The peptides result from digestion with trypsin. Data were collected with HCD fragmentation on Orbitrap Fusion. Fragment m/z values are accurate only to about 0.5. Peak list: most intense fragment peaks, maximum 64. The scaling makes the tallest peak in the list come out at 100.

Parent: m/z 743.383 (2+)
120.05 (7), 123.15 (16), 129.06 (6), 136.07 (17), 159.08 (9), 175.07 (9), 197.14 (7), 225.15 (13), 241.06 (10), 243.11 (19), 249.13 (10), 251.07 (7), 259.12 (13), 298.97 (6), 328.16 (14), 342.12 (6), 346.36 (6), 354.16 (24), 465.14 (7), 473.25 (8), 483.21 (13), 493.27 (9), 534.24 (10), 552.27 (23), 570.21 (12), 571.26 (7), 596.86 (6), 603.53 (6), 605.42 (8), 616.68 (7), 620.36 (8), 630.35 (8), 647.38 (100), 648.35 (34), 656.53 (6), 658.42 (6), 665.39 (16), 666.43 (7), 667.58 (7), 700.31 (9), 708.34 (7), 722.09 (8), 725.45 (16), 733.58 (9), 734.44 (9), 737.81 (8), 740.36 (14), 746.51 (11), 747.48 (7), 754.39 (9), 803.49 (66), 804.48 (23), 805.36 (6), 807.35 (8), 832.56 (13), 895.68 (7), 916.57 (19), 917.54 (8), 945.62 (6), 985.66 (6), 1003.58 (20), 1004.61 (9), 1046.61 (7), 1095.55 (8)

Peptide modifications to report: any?
Yes. Reportable: cyclisation to pyroglutamate on the N-terminus.

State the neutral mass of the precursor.
1484.751 Da [(m/z − 1.00728) × 2].

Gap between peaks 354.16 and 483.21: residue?
The peaks are 129.05 apart, matching glutamate (E) with residue mass 129.04.

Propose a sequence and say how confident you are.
{"(-17.03)-QLEESLGVPLFDR": 0.99}

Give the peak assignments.
* 175.07 = y(1)
* 647.38 = y(5)
* 746.51 = y(6)
* 803.49 = y(7)
* 916.57 = y(8)
* 1003.58 = y(9)
* 225.15 = b(2)
* 354.16 = b(3)
* 483.21 = b(4)
* 570.21 = b(5)
* 740.36 = b(7)
* 630.35 = y(5)-NH3
* 985.66 = y(9)-H2O
* 493.27 = y(9)-H2O^2
* 465.14 = b(4)-H2O
* 552.27 = b(5)-H2O
* 665.39 = b(6)-H2O
* 197.14 = a(2)
* 120.05 = Imm-F
* 648.35 = y(5) 13C
* 747.48 = y(6) 13C
* 804.48 = y(7) 13C
* 917.54 = y(8) 13C
* 1004.61 = y(9) 13C